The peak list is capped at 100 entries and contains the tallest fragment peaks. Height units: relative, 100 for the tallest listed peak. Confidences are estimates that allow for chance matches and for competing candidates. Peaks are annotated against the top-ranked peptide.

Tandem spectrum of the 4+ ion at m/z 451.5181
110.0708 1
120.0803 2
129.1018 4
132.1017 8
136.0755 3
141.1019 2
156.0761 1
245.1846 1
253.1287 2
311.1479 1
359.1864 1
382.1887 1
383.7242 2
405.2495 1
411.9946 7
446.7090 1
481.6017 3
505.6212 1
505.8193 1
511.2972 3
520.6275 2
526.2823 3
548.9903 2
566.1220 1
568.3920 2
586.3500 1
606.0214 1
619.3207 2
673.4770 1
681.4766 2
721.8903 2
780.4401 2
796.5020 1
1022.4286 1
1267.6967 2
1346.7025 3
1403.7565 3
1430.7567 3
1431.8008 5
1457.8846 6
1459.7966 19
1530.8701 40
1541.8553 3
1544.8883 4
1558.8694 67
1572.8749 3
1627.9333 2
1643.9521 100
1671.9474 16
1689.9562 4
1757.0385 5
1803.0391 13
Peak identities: [(132.1017, "y1 +I"), (245.1846, "y2 +I"), (382.1887, "b6²⁺"), (446.7090, "b7²⁺ +E"), (1346.7025, "b11"), (1459.7966, "b12 +L"), (1558.8694, "b13 +V"), (1671.9474, "b14 +I"), (721.8903, "b12-NH3²⁺"), (1431.8008, "a12"), (1530.8701, "a13"), (1643.9521, "a14"), (1803.0391, "prec"), (136.0755, "imm Y")]
ID: ADRKYEEVARKLVII, probability 0.60; ADRKYEEVARKLVIL, probability 0.30
These differ only by I and L, which have the same mass.

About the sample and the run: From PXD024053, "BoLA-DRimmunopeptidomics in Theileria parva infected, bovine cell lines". Sampled organism(s): Bos taurus. No protease was added before measurement.